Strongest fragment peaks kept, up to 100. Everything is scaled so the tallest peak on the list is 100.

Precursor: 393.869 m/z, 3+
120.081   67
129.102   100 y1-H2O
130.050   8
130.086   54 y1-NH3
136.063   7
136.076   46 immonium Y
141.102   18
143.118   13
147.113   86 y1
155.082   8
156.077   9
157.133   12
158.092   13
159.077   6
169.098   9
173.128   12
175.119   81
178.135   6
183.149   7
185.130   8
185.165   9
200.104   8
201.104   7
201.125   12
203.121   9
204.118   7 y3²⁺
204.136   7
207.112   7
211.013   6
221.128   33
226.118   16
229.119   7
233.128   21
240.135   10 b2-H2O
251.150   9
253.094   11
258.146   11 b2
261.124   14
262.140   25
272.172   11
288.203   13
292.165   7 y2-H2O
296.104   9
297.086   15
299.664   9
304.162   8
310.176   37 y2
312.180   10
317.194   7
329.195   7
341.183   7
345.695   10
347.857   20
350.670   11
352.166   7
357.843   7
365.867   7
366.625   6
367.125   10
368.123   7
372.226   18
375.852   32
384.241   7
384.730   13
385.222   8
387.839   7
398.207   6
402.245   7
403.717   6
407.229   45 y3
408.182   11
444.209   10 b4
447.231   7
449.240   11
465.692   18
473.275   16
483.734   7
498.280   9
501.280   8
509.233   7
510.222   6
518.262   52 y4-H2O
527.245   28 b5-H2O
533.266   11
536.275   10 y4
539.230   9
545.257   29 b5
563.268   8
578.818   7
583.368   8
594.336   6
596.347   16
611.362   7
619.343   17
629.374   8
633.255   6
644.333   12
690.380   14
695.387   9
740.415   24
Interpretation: KEGETVEPYK (99%)
Mods: none
Molecular formula: C52H82N12O19
Monoisotopic mass: 1178.5819 Da
Bond coverage: 7 of 9
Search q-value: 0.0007

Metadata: The sample was taken from Homo sapiens. Cleaved with trypsin. Precursors were fragmented using HCD; instrument: Q Exactive HF.